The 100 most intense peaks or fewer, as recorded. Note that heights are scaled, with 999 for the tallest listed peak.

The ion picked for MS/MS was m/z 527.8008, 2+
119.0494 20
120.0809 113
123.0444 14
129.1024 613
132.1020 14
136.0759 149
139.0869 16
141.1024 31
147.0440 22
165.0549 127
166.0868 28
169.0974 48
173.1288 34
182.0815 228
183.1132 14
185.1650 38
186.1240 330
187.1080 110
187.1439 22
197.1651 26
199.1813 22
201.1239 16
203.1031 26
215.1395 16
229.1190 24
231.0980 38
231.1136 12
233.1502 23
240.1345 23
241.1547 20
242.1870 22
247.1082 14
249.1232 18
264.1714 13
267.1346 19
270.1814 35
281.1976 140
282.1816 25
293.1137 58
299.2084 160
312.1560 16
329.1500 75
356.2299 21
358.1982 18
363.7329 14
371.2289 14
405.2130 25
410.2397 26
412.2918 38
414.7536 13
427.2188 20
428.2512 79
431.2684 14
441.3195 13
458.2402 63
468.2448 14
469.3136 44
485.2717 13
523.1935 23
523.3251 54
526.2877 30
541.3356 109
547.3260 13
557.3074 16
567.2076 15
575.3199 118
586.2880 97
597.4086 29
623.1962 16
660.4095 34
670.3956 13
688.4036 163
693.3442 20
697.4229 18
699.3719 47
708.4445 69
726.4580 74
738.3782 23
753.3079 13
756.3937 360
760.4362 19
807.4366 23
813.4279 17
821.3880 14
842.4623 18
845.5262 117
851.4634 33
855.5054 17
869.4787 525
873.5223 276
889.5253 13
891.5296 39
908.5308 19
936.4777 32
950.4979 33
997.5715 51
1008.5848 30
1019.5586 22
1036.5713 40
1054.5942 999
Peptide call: GKLGLKEFY
How sure: 0.99
Runners-up: n/a
Mods: none; Formula: C51H79N11O13; Mass error: +1.1 ppm; Bond coverage: 8 of 8; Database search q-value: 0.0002; Protein: Calpain-2 catalytic subunit (CAPN2, P17655); Location: 590-598
Explained peaks: immonium F = 120.0809; immonium Y = 136.0759; b2-NH3 = 169.0974; y1 = 182.0815; b2 = 186.1240; int KL = 242.1870; b3-H2O = 281.1976; b3-NH3 = 282.1816; b3 = 299.2084; y2 = 329.1500; b4 = 356.2299; b7++ = 363.7329; int LKE = 371.2289; int KEF = 405.2130; int KLGL = 412.2918; int GLKE = 428.2512; a5 = 441.3195; b5 = 469.3136; y4 = 586.2880; b6 = 597.4086; y5 = 699.3719; b7-H2O = 708.4445; b7 = 726.4580; y6-H2O = 738.3782; y6 = 756.3937; a8 = 845.5262; y7-H2O = 851.4634; b8-H2O = 855.5054; y7 = 869.4787; b8 = 873.5223; y8 = 997.5715; p = 1054.5942

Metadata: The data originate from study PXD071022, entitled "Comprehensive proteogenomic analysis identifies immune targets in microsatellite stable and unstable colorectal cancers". In terms of species, the sample is from Homo sapiens. The sample: material: primary tumor tissue (colon); clinical group: colorectal adenocarcinoma; extract: HLA class I peptides (W6/32 immunoprecipitation). Prep note: protease digestion skipped. The instrument was Orbitrap Ascend.